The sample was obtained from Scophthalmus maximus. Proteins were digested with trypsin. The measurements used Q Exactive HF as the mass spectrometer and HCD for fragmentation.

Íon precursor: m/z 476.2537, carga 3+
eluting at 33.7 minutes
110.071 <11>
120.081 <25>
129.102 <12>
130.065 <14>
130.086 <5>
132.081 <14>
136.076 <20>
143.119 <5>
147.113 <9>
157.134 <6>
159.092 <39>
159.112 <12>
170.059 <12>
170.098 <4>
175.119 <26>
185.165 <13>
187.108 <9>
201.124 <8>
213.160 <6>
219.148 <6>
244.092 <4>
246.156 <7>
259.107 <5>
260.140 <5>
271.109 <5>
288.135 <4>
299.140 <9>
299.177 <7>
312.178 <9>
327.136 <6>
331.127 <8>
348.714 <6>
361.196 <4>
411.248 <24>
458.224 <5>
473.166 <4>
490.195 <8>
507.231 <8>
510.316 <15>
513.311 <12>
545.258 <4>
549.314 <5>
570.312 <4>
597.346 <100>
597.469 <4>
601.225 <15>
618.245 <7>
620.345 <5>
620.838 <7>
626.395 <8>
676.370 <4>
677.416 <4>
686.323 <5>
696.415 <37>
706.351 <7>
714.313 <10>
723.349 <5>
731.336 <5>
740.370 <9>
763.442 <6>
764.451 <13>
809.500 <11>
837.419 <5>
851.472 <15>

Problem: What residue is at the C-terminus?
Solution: R, arginine.

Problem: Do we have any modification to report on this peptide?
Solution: No.

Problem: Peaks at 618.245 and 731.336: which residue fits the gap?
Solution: The match is leucine or isoleucine (L/I): gap 113.091, residue mass 113.084.

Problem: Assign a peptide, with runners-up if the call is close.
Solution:
  WTSDQLVSVVHR (firm)

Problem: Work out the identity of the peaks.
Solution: 597.35 y5, 159.09 immonium W, 696.42 y6, 175.12 y1, 411.25 y3, 601.23 b5-NH3, 510.32 y4, 185.17 LV-CO internal, 159.11 VS-CO internal, 809.50 y7, 110.07 immonium H, 714.31 b6-NH3, 312.18 y2, 187.11 VS internal, 490.20 b4, 331.13 SDQ internal, 618.25 b5, 299.18 y5++, 620.84 y11++, 213.16 LV internal, 348.71 y6++, 731.34 b6, 260.14 a2, 570.31 y10++, 244.09 DQ internal, 288.14 b2